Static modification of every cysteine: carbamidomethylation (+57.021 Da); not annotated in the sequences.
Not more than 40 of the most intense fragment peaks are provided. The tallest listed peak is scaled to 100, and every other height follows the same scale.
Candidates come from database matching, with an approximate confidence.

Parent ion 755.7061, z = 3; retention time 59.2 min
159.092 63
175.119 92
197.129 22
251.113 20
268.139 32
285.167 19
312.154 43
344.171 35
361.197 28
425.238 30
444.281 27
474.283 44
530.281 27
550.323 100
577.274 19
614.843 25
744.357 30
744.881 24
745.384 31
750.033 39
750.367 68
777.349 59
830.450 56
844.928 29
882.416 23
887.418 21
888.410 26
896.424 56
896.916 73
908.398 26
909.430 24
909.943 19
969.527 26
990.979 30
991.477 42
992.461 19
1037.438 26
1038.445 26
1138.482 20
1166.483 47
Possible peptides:
- QRYEAEMEEIRNLEIWR, probability 0.99
Chemical formula: C98H153N29O31S; Monoisotopic mass: 2264.1008 Da; Share of listed intensity explained: 74%; Protein: Ketol-acid reductoisomerase, mitochondrial (MMYC01_202957, A0A175WE38); Position in protein: 376-392; Organism: Madurella mycetomatis
Matched peaks: [(159.09, "imm(W)"), (175.12, "y1+"), (268.14, "b2-NH3+"), (285.17, "b2+"), (344.17, "y2-NH3+"), (361.20, "y2+"), (474.28, "y3+"), (550.32, "y8++"), (577.27, "b4+"), (614.84, "y9++"), (744.88, "y11++"), (745.38, "y11++ isotope"), (750.03, "precursor-NH3+++"), (750.37, "precursor-NH3+++ isotope"), (777.35, "b6+"), (830.45, "y6+"), (844.93, "y13++"), (887.42, "b14-H2O++"), (896.42, "b14++"), (908.40, "b7+"), (969.53, "y7-NH3+"), (990.98, "y15++"), (991.48, "y15++ isotope"), (1037.44, "b8+"), (1038.45, "b8+ isotope"), (1138.48, "a9+"), (1166.48, "b9+")]

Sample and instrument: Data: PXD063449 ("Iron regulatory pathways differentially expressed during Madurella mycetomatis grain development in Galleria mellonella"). Species: Madurella mycetomatis. Recorded for this sample: strain: MM55; material: mycelia; treatment: iron limitation; time: 7 days; medium: iron-deplete yeast nitrogen base with glucose and glutamine, pH 6.5; extract: SDS lysate, FASP tryptic digest. Digested with trypsin. Spectra were recorded on Q Exactive using HCD fragmentation.